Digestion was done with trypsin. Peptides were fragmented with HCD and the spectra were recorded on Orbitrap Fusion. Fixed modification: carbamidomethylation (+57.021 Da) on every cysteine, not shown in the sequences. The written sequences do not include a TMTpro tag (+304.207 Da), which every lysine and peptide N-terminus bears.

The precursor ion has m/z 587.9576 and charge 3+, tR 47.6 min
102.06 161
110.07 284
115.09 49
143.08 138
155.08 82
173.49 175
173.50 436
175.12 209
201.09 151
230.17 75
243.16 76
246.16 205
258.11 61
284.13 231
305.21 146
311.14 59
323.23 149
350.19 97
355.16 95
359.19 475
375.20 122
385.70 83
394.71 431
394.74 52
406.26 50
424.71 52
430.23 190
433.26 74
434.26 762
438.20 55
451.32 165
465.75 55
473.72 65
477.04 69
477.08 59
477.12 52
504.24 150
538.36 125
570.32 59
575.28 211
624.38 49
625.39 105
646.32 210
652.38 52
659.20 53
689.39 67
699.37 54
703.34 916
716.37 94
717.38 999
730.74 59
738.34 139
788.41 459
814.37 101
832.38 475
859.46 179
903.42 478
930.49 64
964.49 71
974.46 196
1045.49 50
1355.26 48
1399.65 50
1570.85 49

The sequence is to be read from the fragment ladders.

The precursor m/z of 587.9576 at charge 3+ translates to a neutral mass of 1760.851 Da.

The y ions, taken from the C-terminus, build up from water plus a proton (19.018):
y1 175.12: +156.10 = R
y2 246.16: +71.04 = A
y3 375.20: +129.04 = E
y4 504.24: +129.04 = E
y5 575.28: +71.04 = A
y6 646.32: +71.04 = A
y7 703.34: +57.02 = G
y8 832.38: +129.04 = E
y9 903.42: +71.04 = A
y10 974.46: +71.04 = A
y11 1045.49: +71.03 = A
End of the y ladder to MH+: 716.37 = a gap of unknown composition

b ions in order from the N-terminus, measured from a proton (1.007):
b1 434.26: +433.25 = E with the terminal +304.21
b ion 717.38: +283.12 = tentatively P + W, order unknown
b ion 788.41: +71.03 = A
b ion 859.46: +71.05 = A
b ion 930.49: +71.03 = A

Reading, N- to C-terminus: E<283.12>AAAEGAAEEAR (unresolved stretches are given as masses).

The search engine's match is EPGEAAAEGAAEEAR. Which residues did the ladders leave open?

The gap of 283.12 is PGE, calculated 283.117.
Its calculated mass is 1760.850 Da, and the precursor gives 1760.851.

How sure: 0.99
Annotation:
175.12  y1 +R
246.16  y2 +A
375.20  y3 +E
504.24  y4 +E
575.28  y5 +A
646.32  y6 +A
703.34  y7 +G
832.38  y8 +E
903.42  y9 +A
974.46  y10 +A
1045.49  y11 +A
434.26  b1 +E
717.38  b4 +PGE
788.41  b5 +A
859.46  b6 +A
930.49  b7 +A
814.37  y8-H2O
570.32  b3-H2O
699.37  b4-H2O
406.26  a1
689.39  a4
115.09  internal AA-CO
143.08  internal AA
155.08  internal PG
201.09  internal EA
258.11  internal GEA
284.13  internal PGE
355.16  internal PGEA
102.06  immonium E
305.21  tag ion